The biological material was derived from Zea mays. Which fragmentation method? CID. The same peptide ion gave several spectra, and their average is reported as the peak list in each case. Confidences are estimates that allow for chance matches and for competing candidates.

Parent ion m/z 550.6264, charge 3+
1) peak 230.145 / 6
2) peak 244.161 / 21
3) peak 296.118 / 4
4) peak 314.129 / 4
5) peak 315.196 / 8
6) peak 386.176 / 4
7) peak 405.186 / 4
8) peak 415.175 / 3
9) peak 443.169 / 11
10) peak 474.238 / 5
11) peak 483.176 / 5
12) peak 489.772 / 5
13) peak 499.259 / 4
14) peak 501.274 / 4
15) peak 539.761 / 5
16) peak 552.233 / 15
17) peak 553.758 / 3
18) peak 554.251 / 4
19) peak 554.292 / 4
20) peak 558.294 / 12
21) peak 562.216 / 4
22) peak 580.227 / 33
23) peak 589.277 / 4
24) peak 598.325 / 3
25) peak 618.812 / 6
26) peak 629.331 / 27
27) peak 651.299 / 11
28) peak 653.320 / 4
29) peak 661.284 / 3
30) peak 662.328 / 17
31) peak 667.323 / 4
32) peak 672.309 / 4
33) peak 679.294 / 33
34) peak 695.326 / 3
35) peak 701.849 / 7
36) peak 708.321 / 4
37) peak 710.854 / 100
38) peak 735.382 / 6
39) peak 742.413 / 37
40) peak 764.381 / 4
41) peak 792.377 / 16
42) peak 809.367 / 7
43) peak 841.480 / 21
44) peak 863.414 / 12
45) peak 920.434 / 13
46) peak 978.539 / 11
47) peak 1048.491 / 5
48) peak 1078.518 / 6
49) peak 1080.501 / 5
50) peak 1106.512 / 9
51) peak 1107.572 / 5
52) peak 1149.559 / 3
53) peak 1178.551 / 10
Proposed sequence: TKPSEEHVIAGWAPK (prob. 99%)
Modified residues: none | Molecular formula: C75H116N20O22 | Calculated mass: 1648.8573 Da | Share of listed intensity explained: 72% | Backbone bonds with an ion: 12 of 14
Annotated peaks:
y2: 244.161
y3: 315.196
y4: 501.274
y5: 558.294
y6: 629.331
y7: 742.413
y8: 841.480
y9: 978.539
y9^2+: 489.772
y10: 1107.572
y10^2+: 554.292
y11^2+: 618.812
y12^2+: 662.328
y13^2+: 710.854
y13^3+: 474.238
b2: 230.145
b6: 672.309
b7: 809.367
b7^2+: 405.186
y12-18^2+: 653.320
y13-18^2+: 701.849
b13-17^2+: 695.326
PSE-18 internal: 296.118
PSE internal: 314.129
AGWA internal: 386.176
PSEE internal: 443.169
SEEH internal: 483.176
PSEEH internal: 580.227
PSEEHV internal: 679.294